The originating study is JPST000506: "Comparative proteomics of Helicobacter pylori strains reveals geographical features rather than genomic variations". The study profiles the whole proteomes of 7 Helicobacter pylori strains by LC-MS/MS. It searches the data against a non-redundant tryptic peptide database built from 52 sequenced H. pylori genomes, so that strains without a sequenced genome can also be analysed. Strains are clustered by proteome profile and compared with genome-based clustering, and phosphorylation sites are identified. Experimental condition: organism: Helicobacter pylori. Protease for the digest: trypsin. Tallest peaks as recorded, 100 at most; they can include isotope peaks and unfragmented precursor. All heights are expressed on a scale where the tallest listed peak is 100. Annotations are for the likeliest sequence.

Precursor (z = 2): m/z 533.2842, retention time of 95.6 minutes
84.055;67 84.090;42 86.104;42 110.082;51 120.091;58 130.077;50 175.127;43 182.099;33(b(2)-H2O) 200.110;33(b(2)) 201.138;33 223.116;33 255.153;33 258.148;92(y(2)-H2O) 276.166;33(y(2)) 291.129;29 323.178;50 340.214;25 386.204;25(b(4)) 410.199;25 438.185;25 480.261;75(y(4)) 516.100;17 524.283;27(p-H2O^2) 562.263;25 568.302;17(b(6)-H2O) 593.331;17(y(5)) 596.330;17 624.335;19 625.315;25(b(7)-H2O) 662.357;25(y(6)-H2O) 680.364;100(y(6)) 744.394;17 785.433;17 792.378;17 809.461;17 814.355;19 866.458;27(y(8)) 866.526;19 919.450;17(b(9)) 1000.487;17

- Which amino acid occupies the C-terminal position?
  Lysine (K).

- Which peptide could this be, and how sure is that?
  * QASVSLGFEK - 0.99

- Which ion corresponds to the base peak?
  Peak at m/z 680.364, assigned y(6): the last 6 residues (SLGFEK), charge 1+.